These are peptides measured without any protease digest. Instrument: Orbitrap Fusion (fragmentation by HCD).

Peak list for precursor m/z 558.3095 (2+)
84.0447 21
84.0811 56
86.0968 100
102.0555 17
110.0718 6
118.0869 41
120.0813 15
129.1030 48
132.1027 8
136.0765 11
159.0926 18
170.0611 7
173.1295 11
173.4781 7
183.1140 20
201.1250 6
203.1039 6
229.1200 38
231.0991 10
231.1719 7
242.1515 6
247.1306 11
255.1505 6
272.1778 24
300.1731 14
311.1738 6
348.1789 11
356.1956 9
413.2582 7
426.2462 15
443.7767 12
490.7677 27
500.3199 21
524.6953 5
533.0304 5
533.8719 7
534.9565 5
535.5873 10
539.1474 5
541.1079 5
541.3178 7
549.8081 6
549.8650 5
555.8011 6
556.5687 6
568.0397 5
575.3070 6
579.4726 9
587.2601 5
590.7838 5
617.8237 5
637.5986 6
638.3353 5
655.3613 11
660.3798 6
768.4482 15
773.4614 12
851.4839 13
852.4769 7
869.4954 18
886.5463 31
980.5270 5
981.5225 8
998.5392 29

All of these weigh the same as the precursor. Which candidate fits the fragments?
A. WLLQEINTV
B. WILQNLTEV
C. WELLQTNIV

Best fit: B

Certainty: secure
Peak identities: 118.09: y1 | 247.13: y2 | 348.18: y3 | 575.31: y5 | 300.17: b2 | 413.26: b3 | 541.32: b4 | 655.36: b5 | 768.45: b6 | 869.50: b7 | 998.54: b8 | 229.12: y2-18 | 638.34: b5-17 | 851.48: b7-18 | 980.53: b8-18 | 272.18: a2 | 203.10: int TE-28 | 231.10: int TE | 242.15: int LQ | 356.20: int LQN | 84.04: E-18 immonium | 86.10: L/I immonium | 102.06: E immonium | 159.09: W immonium